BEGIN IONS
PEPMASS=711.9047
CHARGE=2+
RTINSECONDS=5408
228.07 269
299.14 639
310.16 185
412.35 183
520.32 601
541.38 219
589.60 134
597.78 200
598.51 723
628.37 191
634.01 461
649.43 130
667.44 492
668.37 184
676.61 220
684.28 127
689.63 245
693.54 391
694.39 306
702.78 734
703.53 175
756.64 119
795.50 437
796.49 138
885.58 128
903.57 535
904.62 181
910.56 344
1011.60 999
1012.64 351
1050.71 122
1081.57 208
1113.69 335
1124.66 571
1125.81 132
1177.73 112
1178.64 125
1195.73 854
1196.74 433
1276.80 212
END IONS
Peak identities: {"y2 +YK": 310.16, "y4 +PL": 520.32, "y5 +F": 667.44, "y6 +K": 795.50, "y7 +D": 910.56, "y8 +T": 1011.60, "y9 +L": 1124.66, "y10 +A": 1195.73, "y10^2": 598.51, "y11^2 +A": 634.01, "b2 +[Carbamidomethyl]-VA": 228.07, "b3 +A": 299.14, "b4 +L": 412.35, "b6 +TD": 628.37, "b8 +KF": 903.57, "b10 +PL": 1113.69, "b11 +Y": 1276.80, "y5-H2O": 649.43, "y10-H2O": 1177.73, "y10-NH3": 1178.64, "y10-H2O^2": 589.60, "b8-H2O": 885.58, "p-H2O^2": 702.78, "y5+i": 668.37, "y6+i": 796.49, "b8+i": 904.62, "y8+i": 1012.64, "y9+i": 1125.81, "y10+i": 1196.74}
Call: [Carbamidomethyl]-VAALTDKFPLYK
Probability: 85%
Lower-ranked matches: none
Molecular formula: C68H107N15O18 | Monoisotopic mass: 1421.7919 Da | Share of listed intensity explained: 82% | Bonds covered: 10 of 11 | Protein match: Serine hydroxymethyltransferase (glyA, P39148) | Location: 400-411 | Taxon: Bacillus subtilis | Precursor neutral mass: 1421.795 Da | Stretches of unproven order: P9-L10

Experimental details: Organism: Bacillus subtilis subsp. subtilis str. 168. Sample conditions: strain: 168 trp+; material: cells; extract: trypsin digest; method: LTQ Orbitrap Elite, CID. Protease used: trypsin. These are CID spectra. Low-resolution MS/MS; allow 0.5 m/z on fragment masses.